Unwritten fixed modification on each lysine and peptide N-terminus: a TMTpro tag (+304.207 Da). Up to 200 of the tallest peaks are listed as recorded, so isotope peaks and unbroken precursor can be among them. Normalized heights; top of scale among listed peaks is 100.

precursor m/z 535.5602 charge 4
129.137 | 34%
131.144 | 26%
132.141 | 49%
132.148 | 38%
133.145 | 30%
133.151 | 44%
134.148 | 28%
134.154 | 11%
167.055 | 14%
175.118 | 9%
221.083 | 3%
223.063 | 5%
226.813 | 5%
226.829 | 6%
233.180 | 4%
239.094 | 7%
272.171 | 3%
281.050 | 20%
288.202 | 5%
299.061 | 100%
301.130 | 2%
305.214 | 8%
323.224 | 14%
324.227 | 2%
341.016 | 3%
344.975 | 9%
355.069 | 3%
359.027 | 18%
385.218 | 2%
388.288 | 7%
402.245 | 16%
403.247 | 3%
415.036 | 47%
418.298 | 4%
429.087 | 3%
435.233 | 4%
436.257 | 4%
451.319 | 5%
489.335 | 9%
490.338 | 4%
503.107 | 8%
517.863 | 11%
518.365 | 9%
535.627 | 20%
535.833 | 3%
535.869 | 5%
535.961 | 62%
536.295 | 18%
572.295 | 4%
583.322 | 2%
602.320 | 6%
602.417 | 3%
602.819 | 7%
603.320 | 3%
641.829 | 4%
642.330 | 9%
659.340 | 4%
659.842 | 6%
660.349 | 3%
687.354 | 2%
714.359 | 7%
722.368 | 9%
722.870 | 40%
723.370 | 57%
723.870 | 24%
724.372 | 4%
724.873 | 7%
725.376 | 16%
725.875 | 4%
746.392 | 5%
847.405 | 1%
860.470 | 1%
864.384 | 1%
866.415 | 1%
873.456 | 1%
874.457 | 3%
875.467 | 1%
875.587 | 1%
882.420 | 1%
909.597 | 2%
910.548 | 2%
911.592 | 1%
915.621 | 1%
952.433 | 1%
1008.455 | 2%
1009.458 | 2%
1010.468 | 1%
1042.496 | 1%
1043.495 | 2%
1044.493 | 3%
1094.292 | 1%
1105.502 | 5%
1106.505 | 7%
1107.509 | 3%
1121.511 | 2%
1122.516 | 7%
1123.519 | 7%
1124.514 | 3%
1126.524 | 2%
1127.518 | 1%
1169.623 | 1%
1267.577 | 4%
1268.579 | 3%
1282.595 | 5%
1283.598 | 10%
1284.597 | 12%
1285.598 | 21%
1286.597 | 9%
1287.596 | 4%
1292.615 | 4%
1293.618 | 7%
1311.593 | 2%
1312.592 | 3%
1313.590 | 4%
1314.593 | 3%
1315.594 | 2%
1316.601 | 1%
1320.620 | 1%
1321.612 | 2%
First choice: LALKPGSEYHYPR (90%)
Chemical formula: C87[13C]14H157N21[15N]4O25 | Calculated mass: 2138.2134 Da | Mass error: -0.8 ppm | Matched intensity: 31% | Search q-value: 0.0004
Peak annotations: y1 = 175.12, y2 = 272.17, y3 = 435.23, y4 = 572.30, y8 = 1008.46, y9 = 1105.50, b1 = 418.30, b2 = 489.34, b3 = 602.42, b4^2 = 517.86, tag ion = 305.21, reporter = 129.14, reporter = 131.14, reporter = 132.14, reporter = 132.15, reporter = 133.15, reporter = 133.15, reporter = 134.15, reporter = 134.15, b2 M+1 = 490.34, b4^2 M+1 = 518.37, y8 M+1 = 1009.46, y8 M+2 = 1010.47, y9 M+1 = 1106.51, y9 M+2 = 1107.51

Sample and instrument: Digested with trypsin. The data come from Orbitrap Fusion Lumos.